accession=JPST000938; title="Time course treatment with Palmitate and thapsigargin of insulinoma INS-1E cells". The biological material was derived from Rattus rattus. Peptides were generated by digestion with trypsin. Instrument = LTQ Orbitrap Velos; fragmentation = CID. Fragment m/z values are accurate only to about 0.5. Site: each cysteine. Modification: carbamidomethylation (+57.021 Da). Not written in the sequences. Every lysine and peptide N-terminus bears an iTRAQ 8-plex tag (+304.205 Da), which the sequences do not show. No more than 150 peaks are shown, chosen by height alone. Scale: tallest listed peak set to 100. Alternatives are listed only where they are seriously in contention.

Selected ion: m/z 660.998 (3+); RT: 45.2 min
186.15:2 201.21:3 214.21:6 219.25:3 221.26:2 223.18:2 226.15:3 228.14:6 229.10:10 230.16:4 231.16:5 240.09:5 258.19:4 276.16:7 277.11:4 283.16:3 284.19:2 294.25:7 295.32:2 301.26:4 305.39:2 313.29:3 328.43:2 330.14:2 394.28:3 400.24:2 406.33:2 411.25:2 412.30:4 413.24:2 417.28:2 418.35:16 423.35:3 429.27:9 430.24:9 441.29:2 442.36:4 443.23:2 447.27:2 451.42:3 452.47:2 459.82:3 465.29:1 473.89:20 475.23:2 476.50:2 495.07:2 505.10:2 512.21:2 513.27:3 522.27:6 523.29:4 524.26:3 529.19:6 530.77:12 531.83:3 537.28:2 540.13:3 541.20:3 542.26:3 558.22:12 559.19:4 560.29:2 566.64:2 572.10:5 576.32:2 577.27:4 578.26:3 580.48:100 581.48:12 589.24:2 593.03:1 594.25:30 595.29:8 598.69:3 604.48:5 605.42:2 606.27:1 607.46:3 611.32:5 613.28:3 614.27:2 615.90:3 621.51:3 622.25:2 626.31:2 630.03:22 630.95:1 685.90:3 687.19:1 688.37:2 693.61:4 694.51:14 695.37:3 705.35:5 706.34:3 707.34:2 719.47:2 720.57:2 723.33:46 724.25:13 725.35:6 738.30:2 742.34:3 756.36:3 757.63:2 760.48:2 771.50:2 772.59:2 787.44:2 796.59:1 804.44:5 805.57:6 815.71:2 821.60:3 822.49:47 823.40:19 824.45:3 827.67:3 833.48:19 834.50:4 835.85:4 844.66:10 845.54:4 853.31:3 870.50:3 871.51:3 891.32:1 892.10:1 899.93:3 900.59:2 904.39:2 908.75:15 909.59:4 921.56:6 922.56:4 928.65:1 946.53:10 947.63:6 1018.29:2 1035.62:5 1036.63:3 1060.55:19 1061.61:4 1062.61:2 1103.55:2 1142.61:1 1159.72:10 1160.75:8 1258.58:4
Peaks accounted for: y2 at 294.25 | y4 at 537.28 | y5 at 594.25 | y6 at 723.33 | y7 at 822.49 | y8 at 921.56 | b1 at 418.35 | b3 at 604.48 | b5 at 833.48 | b6 at 946.53 | b6++ at 473.89 | b7 at 1060.55 | b7++ at 530.77 | b8 at 1159.72 | b8++ at 580.48 | b9++ at 630.03 | b10++ at 694.51 | b13++ at 844.66 | b14++ at 908.75 | y2-H2O at 276.16 | y5-NH3 at 577.27 | y6-H2O at 705.35 | y5 M+1 at 595.29 | b3 M+1 at 605.42 | y6 M+1 at 724.25 | y7 M+1 at 823.40 | b5 M+1 at 834.50 | y8 M+1 at 922.56 | b6 M+1 at 947.63 | b7 M+1 at 1061.61 | b8 M+1 at 1160.75
Suggested sequence: LGEDNINVVEGNEQF (almost certain, 99%)
Modifications: only the fixed ones | Molecular formula: C78[13C]7H133N22[15N]O31 | Bond coverage: 11 of 14 | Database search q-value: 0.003 | Specificity: one end was not made by the enzyme | Order not shown by the fragments: G2-E3, D4-N5, N12-E13